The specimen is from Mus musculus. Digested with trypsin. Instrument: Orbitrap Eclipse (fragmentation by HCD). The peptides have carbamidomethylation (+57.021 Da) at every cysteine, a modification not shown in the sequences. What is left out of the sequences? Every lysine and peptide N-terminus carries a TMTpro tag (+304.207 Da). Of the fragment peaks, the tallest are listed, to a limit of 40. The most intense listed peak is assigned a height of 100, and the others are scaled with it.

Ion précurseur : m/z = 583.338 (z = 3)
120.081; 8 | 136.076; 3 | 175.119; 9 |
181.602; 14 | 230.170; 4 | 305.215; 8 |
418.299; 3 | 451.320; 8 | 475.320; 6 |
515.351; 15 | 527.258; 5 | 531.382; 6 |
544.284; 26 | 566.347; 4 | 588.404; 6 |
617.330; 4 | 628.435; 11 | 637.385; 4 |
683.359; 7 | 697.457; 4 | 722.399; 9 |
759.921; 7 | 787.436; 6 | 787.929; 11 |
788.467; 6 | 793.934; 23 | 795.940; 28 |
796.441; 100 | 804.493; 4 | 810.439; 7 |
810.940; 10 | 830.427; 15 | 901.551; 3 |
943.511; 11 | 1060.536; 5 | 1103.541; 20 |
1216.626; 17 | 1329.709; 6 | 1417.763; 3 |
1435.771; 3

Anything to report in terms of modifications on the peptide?
No, none to report.

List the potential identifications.
#1 PILCLFRPQSGR: very strong

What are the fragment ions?
m/z 175.119: y_1
m/z 544.284: y_5
m/z 617.330: y_10^2
m/z 515.351: b_2
m/z 628.435: b_3
m/z 788.467: b_4
m/z 901.551: b_5
m/z 527.258: y_5-NH3
m/z 683.359: y_6-NH3
m/z 830.427: y_7-NH3
m/z 943.511: y_8-NH3
m/z 1103.541: y_9-NH3
m/z 1216.626: y_10-NH3
m/z 1329.709: y_11-NH3
m/z 120.081: imm. F
m/z 305.215: cleaved tag

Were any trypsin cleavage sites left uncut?
Zero.

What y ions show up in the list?
y1, y5 and y10.